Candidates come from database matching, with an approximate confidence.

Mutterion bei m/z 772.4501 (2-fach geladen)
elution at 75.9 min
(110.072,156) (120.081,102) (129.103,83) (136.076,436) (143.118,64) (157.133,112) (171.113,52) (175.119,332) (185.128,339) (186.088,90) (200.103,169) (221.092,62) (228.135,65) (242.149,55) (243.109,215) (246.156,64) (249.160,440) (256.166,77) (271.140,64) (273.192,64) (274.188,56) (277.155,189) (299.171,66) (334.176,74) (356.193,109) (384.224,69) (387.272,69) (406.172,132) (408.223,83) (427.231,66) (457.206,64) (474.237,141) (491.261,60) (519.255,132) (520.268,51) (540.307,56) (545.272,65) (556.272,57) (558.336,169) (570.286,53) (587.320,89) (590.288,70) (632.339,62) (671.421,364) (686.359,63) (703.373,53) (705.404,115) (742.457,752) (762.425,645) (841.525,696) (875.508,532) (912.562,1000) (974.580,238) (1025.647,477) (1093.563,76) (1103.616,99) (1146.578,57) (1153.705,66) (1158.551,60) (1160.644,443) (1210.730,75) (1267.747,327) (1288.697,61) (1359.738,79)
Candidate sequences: {"LYGGQLAVAGNIIVR": "99%"}
PTMs: none
Molecular formula: C70H118N20O19
Theoretical neutral mass: 1542.8882 Da
Error: -1.7 ppm
Intensity explained: 58%
Cleavages seen: 11 of 14
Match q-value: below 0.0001
Protein match: Large ribosomal subunit protein bL27 (rpmA, A1B9H4)
Residues: 25-39
Neutral mass: 1542.886 Da
Fragment matches: 136.076 imm Y; 143.118 internal AV-CO; 171.113 internal AV; 175.119 y1; 186.088 internal GQ; 221.092 internal YG; 228.135 internal NI; 242.149 internal QL; 243.109 internal GGQ; 249.160 a2; 274.188 y2; 277.155 b2; 299.171 internal GQL; 334.176 b3; 356.193 internal GGQL; 387.272 y3; 406.172 internal YGGQ; 491.261 a5; 519.255 b5; 632.339 b6; 671.421 y6; 703.373 b7; 742.457 y7; 841.525 y8; 912.562 y9; 1025.647 y10; 1153.705 y11; 1210.730 y12; 1267.747 y13
Apparently also in the isolation window: IAAQGEVLGFGAALAR, 2+, precursor 772.43. Ions: 185.128 b2; 246.156 y2; 256.166 b3; 384.224 b4; 558.336 y6; 570.286 b6; 705.404 y7; 762.425 y8; 875.508 y9; 974.580 y10; 1103.616 y11; 1160.644 y12; 1288.697 y13; 1359.738 y14

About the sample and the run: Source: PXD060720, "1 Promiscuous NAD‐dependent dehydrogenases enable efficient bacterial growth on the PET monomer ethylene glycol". The sample material stems from Paracoccus denitrificans SD1. The sample: material: cells. Proteolysis was carried out with trypsin. Acquired on Orbitrap Exploris 480 with HCD.